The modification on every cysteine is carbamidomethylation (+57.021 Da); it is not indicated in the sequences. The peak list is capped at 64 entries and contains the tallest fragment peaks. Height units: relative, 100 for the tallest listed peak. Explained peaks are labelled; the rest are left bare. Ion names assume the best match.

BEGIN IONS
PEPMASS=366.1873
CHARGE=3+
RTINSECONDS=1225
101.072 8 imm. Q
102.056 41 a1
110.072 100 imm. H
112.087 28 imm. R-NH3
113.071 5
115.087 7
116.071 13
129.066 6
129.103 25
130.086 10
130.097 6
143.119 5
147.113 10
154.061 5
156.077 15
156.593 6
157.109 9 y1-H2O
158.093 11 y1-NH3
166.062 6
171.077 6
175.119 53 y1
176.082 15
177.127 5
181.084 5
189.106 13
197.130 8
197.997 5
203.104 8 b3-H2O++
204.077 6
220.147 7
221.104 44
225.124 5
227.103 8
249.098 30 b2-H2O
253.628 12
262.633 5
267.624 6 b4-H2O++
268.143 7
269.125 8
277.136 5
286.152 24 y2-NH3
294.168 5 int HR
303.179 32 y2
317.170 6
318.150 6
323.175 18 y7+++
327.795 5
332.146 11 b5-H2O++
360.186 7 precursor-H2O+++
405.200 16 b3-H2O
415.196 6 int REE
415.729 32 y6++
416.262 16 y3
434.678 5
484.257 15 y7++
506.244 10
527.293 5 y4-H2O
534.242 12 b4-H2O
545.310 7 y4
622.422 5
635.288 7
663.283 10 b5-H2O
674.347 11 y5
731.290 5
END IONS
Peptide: EHREELQR (0.99)
Mods: none
Monoisotopic mass: 1095.5421 Da
Precursor mass error: -1.9 ppm
Explained intensity: 61%
Bond coverage: 7 of 7
Observed mass: 1095.540 Da
Termini: one end was not made by the enzyme

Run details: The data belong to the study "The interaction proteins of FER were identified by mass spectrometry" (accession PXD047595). Biological source: Arabidopsis thaliana. Sample conditions: genotype: FER-GFP transgenic; treatment: FER-GFP pull-down. Proteolytic enzyme: trypsin. Mass spectrometer Q Exactive Plus, fragmentation HCD.